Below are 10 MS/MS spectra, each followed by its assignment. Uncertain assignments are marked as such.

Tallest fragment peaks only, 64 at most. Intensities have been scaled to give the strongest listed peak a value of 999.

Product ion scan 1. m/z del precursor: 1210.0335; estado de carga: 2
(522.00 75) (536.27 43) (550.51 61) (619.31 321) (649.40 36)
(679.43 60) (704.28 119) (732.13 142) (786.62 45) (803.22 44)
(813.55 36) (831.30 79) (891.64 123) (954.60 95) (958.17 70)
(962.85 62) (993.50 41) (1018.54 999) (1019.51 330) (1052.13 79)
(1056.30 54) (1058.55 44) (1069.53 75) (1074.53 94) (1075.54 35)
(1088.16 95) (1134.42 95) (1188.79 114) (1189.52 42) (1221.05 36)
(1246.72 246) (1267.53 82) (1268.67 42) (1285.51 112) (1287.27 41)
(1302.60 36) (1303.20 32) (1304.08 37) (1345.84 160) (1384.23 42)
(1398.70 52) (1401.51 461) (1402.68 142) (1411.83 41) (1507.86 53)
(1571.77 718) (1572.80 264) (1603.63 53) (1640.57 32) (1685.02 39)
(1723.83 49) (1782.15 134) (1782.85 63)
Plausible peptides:
  EPDS[+79.9663]EPLPEVLDPEIEDM[+15.9949]IR [0.90]
Elemental formula: C100H160N23O42PS
Precursor error: -1.0 ppm
Annotated peaks:
ion	m/z
y4+	550.51
y5+	679.43
y8+	1018.54
y10+	1246.72
y11+	1345.84
y13+	1571.77
y13++	786.62
y14+	1685.02
y15+	1782.15
y15++	891.64
b9+	1074.53
b12+	1401.51
y18-H2O++	1088.16
b11-H3PO4+	1188.79
y8+ 13C	1019.51
b12+ 13C	1402.68
y13+ 13C	1572.80

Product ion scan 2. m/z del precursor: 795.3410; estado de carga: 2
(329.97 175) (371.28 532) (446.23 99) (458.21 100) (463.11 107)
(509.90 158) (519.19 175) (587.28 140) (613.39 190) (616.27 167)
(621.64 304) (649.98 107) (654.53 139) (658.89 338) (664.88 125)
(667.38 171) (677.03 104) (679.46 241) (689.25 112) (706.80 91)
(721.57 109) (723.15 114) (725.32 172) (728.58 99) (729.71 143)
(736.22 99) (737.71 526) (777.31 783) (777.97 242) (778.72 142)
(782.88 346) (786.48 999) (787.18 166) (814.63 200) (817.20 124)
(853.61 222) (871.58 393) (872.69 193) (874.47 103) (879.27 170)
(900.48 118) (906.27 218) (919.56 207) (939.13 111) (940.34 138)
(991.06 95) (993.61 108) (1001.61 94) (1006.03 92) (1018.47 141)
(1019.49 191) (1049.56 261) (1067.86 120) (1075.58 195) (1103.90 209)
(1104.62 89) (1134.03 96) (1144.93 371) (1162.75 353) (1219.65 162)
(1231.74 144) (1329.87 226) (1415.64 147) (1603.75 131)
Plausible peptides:
  YPS[+79.9663]SGFGGGSGGQPVR [0.75]
  YPSS[+79.9663]GFGGGSGGQPVR [0.25]
The peaks do not settle the modification site.
Annotated peaks (best match):
ion	m/z
y3+	371.28
y6+	613.39
y9+	814.63
y10+	871.58
y11+	1018.47
y11++	509.90
y12+	1075.58
y13+	1162.75
y14+	1329.87
b13+	1219.65
b15+	1415.64
y10-H2O+	853.61
y11-NH3+	1001.61
y14-H3PO4+	1231.74
b6-H3PO4+	621.64
b12-H3PO4+	993.61
precursor-H2O++	786.48
y10+ 13C	872.69

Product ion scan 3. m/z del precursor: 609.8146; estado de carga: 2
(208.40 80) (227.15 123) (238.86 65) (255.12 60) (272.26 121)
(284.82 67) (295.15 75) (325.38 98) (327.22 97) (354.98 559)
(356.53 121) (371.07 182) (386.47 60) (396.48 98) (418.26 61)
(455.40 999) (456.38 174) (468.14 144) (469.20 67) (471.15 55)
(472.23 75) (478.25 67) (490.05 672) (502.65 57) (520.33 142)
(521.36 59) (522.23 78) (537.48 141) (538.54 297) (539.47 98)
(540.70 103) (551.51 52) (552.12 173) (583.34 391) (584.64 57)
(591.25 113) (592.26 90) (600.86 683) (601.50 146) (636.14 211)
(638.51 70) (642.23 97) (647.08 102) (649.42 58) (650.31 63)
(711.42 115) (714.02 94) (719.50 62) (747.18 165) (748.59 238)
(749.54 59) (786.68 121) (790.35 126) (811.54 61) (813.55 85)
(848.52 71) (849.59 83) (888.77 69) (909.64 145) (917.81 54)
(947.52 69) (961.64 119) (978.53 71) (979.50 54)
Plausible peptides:
  AAS[+79.9663]PTKPTLPR [0.95]
Elemental formula: C50H88N15O18P
Precursor error: -1.9 ppm
Annotated peaks:
ion	m/z
y2+	272.26
y5+	583.34
y6+	711.42
y6++	356.53
y8+	909.64
y8++	455.40
b6+	636.14
b9+	947.52
y2-NH3+	255.12
y9-H3PO4+	978.53
b9-H3PO4+	849.59
y9-H3PO4++ or b5-H2O+	490.05
precursor-H2O++	600.86
y9-H3PO4+ 13C	979.50

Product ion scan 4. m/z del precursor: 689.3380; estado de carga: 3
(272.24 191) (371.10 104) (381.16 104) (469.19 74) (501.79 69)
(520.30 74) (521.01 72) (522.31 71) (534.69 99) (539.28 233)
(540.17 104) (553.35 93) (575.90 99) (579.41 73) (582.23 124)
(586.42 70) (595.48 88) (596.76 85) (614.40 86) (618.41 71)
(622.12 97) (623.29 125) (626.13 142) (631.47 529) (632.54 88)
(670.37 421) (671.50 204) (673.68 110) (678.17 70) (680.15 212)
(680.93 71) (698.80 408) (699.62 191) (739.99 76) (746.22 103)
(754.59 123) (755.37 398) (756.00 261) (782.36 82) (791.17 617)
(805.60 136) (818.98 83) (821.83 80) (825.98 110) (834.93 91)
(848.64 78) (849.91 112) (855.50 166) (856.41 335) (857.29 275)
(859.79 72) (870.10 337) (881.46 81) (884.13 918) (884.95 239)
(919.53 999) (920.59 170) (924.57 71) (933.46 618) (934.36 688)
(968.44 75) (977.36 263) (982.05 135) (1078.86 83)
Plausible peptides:
  LSVGEALGSAAAAGSAGTRS[+79.9663]PR [0.75]
  LSVGEALGSAAAAGS[+79.9663]AGTRSPR [0.10]
  LSVGEALGSAAAAGSAGT[+79.9663]RSPR [0.05]
  LSVGEALGS[+79.9663]AAAAGSAGTRSPR [0.05]
The peaks do not settle the modification site.
Annotated peaks (best match):
ion	m/z
y4+	595.48
y9+	968.44
y10++	520.30
y11+++	371.10
y15++	698.80
y16++	755.37
y17++	791.17
y18++	855.50
y19++	884.13
y20++	933.46
y21++	977.36
b15++	622.12
y5-H2O+	678.17
y19-H3PO4++	834.93
y20-H2O++	924.57
b6-H2O+	539.28
b19-H2O++	805.60
y2+ or a3+	272.24
b7+ or y14++	670.37
b6-H2O+ 13C	540.17

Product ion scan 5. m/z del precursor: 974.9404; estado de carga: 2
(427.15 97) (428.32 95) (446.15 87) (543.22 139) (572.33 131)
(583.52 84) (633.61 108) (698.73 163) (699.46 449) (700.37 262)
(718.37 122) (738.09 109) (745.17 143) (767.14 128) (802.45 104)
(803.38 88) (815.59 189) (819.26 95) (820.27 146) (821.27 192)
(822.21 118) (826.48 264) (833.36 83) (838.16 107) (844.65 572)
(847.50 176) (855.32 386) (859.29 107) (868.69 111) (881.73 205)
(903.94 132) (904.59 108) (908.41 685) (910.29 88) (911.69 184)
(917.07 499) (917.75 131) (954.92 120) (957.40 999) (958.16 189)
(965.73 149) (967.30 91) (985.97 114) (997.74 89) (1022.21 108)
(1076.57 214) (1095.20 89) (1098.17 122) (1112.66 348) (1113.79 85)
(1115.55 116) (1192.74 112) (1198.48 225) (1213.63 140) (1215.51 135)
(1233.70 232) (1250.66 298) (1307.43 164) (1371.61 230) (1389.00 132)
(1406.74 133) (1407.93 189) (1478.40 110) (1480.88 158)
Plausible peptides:
  ASFASNGTTGLSGVGVGGSS[+79.9663]R [0.75]
  ASFASNGTTGLSGVGVGGS[+79.9663]SR [0.25]
The peaks do not settle the modification site.
Annotated peaks (best match):
ion	m/z
y5+	543.22
y7+	699.46
y9+	855.32
y12+	1112.66
y13+	1213.63
y15+	1371.61
b14+	1250.66
b16+	1406.74
y10-H3PO4+	844.65
y11-H3PO4+	957.40
y13-H3PO4+	1115.55
b5-H2O+	446.15
b8-H2O+	718.37
b9-H2O+	819.26
b9-NH3+	820.27
b12-H2O+	1076.57
y12+ 13C	1113.79

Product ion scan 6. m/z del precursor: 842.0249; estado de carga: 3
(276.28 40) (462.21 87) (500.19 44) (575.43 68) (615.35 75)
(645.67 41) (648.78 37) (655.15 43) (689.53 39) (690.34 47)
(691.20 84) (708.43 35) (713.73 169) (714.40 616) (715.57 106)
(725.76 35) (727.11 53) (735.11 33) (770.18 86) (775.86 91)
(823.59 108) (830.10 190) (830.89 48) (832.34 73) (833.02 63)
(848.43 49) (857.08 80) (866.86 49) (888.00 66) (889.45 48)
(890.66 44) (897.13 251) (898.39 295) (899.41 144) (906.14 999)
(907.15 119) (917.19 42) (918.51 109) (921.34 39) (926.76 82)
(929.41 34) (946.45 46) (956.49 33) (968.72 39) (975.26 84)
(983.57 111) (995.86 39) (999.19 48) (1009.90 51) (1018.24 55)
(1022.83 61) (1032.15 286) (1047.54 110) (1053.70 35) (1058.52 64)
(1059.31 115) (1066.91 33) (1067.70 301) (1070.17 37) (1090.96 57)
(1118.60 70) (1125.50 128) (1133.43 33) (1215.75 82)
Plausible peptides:
  RVEDDVPSPS[+79.9663]DEAEDDLLADEK [0.80]
  RVEDDVPS[+79.9663]PSDEAEDDLLADEK [0.15]
The peaks do not settle the modification site.
Annotated peaks (best match):
ion	m/z
y2+	276.28
y4+	462.21
y5+	575.43
y8+	918.51
y9+	1047.54
y10+	1118.60
y16++	906.14
b4+	500.19
b5+	615.35
b6+	714.40
b8+	898.39
b17++	975.26
b18++	1032.15
b19++	1067.70
y15-H2O++	848.43
y16-H3PO4++	857.08
y16-H2O++	897.13
b13-H3PO4++	690.34
b17-H3PO4++	926.76
b19-H2O++	1058.52
b6+ 13C	715.57
b8+ 13C	899.41

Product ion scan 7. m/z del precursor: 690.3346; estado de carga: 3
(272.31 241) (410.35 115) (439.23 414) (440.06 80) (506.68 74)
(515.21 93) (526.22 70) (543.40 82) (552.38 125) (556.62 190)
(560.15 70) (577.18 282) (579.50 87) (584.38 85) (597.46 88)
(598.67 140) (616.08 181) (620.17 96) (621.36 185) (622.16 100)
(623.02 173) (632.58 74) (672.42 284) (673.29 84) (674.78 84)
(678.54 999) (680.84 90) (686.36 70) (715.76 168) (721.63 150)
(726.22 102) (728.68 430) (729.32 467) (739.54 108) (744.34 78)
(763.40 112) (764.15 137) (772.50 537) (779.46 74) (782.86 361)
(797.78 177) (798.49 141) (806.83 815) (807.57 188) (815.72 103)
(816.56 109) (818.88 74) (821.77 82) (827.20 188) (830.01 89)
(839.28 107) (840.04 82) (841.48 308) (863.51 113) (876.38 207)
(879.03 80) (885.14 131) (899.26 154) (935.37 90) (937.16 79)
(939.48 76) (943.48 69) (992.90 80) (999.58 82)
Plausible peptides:
  TPTSSAAGAAAATATLLSSS[+79.9663]PR [0.70]
  TPTSSAAGAAAATATLLSS[+79.9663]SPR [0.20]
  TPTSSAAGAAAATATLLS[+79.9663]SSPR [0.10]
The peaks do not settle the modification site.
Annotated peaks (best match):
ion	m/z
y2+	272.31
y3+	439.23
y4+	526.22
y6+	726.22
y7+	839.28
y17++	798.49
b9+	744.34
b15++	616.08
b16++	672.42
b17++	729.32
b18++	772.50
y5-H3PO4+	515.21
y11-H3PO4++	543.40
y15-H3PO4++	678.54
b19-H2O++	806.83
b21-H3PO4++ or b20++	899.26
y3+ 13C	440.06

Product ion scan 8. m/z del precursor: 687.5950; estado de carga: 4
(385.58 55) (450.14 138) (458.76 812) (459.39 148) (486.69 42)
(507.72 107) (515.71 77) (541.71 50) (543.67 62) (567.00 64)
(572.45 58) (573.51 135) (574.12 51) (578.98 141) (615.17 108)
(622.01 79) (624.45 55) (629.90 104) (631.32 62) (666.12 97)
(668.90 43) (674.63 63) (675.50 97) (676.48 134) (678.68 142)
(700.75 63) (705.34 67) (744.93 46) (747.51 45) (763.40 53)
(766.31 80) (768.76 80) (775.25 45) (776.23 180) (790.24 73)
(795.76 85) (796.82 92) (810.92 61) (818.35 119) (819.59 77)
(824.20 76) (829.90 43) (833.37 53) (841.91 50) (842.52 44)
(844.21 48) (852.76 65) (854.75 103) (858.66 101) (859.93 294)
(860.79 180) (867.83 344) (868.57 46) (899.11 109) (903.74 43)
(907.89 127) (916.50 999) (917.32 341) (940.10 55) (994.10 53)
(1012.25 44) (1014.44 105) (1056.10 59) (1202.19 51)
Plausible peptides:
  VSSAVAGSNLKPS[+79.9663]PSGQALPGASSLEQK [0.65]
  VSSAVAGSNLKPSPS[+79.9663]GQALPGASSLEQK [0.15]
The peaks do not settle the modification site.
Annotated peaks (best match):
ion	m/z
y9+	916.50
y9++	458.76
y12++	615.17
y24++	1202.19
y26+++	854.75
b7+	572.45
b11+	1014.44
b11++	507.72
b18++	859.93
b17-H3PO4++	775.25
b18-H3PO4++	810.92
y17++ or b19-H3PO4++	867.83
b19-NH3++ or b19-H2O++	907.89
y9+ 13C	917.32

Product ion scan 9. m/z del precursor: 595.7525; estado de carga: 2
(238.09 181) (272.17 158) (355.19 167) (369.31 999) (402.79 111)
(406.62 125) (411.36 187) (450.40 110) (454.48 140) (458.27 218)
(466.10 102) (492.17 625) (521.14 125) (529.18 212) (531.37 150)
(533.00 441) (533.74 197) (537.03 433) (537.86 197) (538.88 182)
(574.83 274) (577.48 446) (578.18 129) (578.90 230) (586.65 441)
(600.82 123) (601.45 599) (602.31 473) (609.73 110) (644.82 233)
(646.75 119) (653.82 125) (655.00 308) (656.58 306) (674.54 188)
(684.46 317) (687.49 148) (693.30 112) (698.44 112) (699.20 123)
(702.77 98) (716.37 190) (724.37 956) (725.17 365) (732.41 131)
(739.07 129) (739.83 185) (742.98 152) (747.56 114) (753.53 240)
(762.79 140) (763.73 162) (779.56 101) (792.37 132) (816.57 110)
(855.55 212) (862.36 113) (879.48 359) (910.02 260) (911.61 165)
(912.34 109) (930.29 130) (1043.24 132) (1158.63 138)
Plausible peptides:
  GRYDYS[+79.9663]PPR [0.99]
Elemental formula: C49H72N15O18P
Precursor error: -1.1 ppm
Annotated peaks:
ion	m/z
y2+	272.17
y3+	369.31
y5+	699.20
b4+	492.17
b5+	655.00
y5-H3PO4+	601.45
y6-H3PO4+	716.37
y7-H3PO4+	879.48
b6-H3PO4+	724.37
precursor-H2O++	586.65

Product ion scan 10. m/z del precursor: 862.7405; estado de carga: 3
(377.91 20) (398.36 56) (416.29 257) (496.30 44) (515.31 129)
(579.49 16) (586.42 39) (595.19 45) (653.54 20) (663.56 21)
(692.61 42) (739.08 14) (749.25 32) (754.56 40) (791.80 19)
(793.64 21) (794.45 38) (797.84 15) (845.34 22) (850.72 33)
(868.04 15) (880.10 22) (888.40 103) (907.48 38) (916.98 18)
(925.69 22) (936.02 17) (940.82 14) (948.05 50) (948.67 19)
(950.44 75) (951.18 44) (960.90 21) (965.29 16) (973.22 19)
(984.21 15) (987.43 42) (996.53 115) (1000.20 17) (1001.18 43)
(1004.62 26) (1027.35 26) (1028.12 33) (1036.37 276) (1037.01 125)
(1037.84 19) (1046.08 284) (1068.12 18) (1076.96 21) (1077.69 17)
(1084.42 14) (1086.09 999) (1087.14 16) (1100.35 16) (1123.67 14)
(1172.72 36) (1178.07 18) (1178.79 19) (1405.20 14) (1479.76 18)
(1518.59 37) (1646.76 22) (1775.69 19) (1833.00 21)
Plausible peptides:
  ELPPAALSGAS[+79.9663]DSELQEGPAAVPSGR [0.55]
  ELPPAALSGASDS[+79.9663]ELQEGPAAVPSGR [0.35]
  ELPPAALS[+79.9663]GASDSELQEGPAAVPSGR [0.10]
The peaks do not settle the modification site.
Annotated peaks (best match):
ion	m/z
y4+	416.29
y5+	515.31
y6+	586.42
y8+	754.56
y19++	948.05
y20++	1004.62
y24++	1172.72
b7+	692.61
b10+	907.48
b15+	1518.59
b16+	1646.76
b17++	888.40
b18+	1833.00
b20++	1001.18
b21++	1036.37
b22++	1086.09
y4-H2O+	398.36
y9-H2O+	793.64
y9-NH3+	794.45
b21-H3PO4++	987.43
b22-H2O++	1076.96

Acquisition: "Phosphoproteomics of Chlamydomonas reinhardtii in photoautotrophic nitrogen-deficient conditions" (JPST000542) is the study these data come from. Digestion was done with trypsin. Data acquired on LTQ Orbitrap. Expect fragment mass errors of up to 0.5 m/z.